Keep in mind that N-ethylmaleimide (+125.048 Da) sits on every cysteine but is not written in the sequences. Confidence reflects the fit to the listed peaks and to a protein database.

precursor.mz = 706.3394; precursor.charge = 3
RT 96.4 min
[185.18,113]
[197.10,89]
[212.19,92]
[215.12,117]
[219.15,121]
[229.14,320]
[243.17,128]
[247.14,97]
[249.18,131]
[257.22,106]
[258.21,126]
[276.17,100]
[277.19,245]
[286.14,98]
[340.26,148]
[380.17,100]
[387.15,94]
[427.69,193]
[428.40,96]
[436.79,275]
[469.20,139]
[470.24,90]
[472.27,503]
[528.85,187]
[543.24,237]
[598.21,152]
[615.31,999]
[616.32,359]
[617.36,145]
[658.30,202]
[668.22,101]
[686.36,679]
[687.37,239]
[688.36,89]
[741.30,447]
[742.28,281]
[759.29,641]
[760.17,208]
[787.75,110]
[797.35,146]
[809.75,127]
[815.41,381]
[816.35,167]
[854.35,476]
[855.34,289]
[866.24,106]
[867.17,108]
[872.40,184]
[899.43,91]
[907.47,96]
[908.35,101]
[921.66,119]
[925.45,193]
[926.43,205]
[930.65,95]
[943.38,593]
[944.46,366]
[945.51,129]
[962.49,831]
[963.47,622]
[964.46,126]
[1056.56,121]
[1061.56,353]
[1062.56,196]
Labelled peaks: {"276.17": "y2 +EK", "615.31": "y5 +PNQ", "686.36": "y6 +A", "815.41": "y7 +E", "962.49": "y8 +F", "1061.56": "y9 +V", "243.17": "b2 +(+42.01)-AE", "543.24": "b5 +DNA", "658.30": "b6 +D", "759.29": "b7 +T", "872.40": "b8 +L", "943.38": "b9 +A", "1056.56": "b10 +L", "528.85": "b10^2", "921.66": "b17^2", "258.21": "y2-H2O", "741.30": "b7-H2O", "854.35": "b8-H2O", "925.45": "b9-H2O", "215.12": "a2", "472.27": "b9^2 or b4", "616.32": "y5+i", "687.37": "y6+i", "760.17": "b7+i", "816.35": "y7+i", "944.46": "b9+i", "963.47": "y8+i", "1062.56": "y9+i"}
Peptide call: (+42.01)-AEDNADTLALVFEAPNQEK
Chance of being right: 50%

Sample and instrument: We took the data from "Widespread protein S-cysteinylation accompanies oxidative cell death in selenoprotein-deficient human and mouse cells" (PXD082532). Species in the dataset: Homo sapiens and Mus musculus. Sample details: extract: in-gel tryptic digest. The protease used was trypsin. Instrument used: Orbitrap Fusion Lumos. Fragmentation used: HCD. The fragment scans are low resolution (about ±0.5 m/z).